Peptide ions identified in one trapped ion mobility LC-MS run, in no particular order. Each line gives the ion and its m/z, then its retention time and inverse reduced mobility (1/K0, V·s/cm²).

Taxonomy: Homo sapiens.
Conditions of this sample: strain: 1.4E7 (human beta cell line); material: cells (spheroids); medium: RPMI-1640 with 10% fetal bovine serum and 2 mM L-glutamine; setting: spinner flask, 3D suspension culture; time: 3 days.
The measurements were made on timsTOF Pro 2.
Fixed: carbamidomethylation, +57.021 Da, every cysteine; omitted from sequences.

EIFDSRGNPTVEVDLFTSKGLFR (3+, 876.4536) RT 38.8 min; 1/K0 = 1.091
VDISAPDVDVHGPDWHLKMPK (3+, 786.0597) RT 30.8 min; 1/K0 = 0.998
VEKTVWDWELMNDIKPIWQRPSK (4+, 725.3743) RT 39.0 min; 1/K0 = 0.912
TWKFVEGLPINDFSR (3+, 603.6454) RT 37.6 min; 1/K0 = 0.800
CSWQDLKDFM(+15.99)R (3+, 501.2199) RT 30.8 min; 1/K0 = 0.785
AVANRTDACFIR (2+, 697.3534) RT 14.7 min; 1/K0 = 0.969
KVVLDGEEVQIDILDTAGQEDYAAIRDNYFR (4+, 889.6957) RT 40.8 min; 1/K0 = 1.089
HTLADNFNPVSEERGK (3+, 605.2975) RT 18.7 min; 1/K0 = 0.870
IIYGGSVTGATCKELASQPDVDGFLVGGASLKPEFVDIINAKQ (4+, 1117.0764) RT 41.6 min; 1/K0 = 1.240
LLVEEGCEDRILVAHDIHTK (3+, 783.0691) RT 24.7 min; 1/K0 = 1.016
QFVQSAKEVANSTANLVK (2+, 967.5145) RT 26.8 min; 1/K0 = 1.216
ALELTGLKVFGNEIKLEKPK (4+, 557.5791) RT 34.3 min; 1/K0 = 0.820
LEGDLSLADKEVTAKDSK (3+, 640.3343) RT 18.8 min; 1/K0 = 0.895
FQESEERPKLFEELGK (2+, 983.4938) RT 25.7 min; 1/K0 = 1.153
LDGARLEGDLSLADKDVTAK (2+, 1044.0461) RT 33.2 min; 1/K0 = 1.231
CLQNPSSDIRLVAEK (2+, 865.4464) RT 24.0 min; 1/K0 = 1.087
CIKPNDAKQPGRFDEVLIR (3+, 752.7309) RT 20.7 min; 1/K0 = 0.911
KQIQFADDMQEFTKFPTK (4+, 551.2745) RT 31.9 min; 1/K0 = 0.816
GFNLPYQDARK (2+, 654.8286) RT 21.5 min; 1/K0 = 0.939
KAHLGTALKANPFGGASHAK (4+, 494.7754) RT 12.5 min; 1/K0 = 0.810
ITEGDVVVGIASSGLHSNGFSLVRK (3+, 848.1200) RT 35.7 min; 1/K0 = 1.082
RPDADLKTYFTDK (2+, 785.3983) RT 20.9 min; 1/K0 = 1.019
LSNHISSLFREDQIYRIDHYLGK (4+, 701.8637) RT 33.3 min; 1/K0 = 0.881
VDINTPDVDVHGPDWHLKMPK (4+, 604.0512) RT 30.2 min; 1/K0 = 0.884
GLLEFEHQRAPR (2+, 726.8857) RT 18.7 min; 1/K0 = 1.002
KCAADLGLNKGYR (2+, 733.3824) RT 11.4 min; 1/K0 = 0.984
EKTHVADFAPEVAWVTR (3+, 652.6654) RT 31.9 min; 1/K0 = 0.838
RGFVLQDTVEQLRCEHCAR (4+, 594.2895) RT 27.2 min; 1/K0 = 0.839
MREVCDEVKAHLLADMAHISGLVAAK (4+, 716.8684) RT 38.8 min; 1/K0 = 0.956
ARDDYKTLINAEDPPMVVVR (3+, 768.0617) RT 30.7 min; 1/K0 = 0.921
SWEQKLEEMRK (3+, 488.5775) RT 22.7 min; 1/K0 = 0.762
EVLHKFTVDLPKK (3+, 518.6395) RT 19.7 min; 1/K0 = 0.775
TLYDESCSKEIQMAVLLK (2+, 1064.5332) RT 34.5 min; 1/K0 = 1.228
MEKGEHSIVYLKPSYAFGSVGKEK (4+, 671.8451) RT 23.0 min; 1/K0 = 0.937
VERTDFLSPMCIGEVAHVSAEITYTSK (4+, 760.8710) RT 38.4 min; 1/K0 = 0.995
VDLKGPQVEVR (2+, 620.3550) RT 16.9 min; 1/K0 = 0.925
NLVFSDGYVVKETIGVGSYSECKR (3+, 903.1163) RT 32.6 min; 1/K0 = 1.131
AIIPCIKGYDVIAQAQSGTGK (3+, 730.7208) RT 33.3 min; 1/K0 = 0.978
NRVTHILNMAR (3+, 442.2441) RT 16.1 min; 1/K0 = 0.798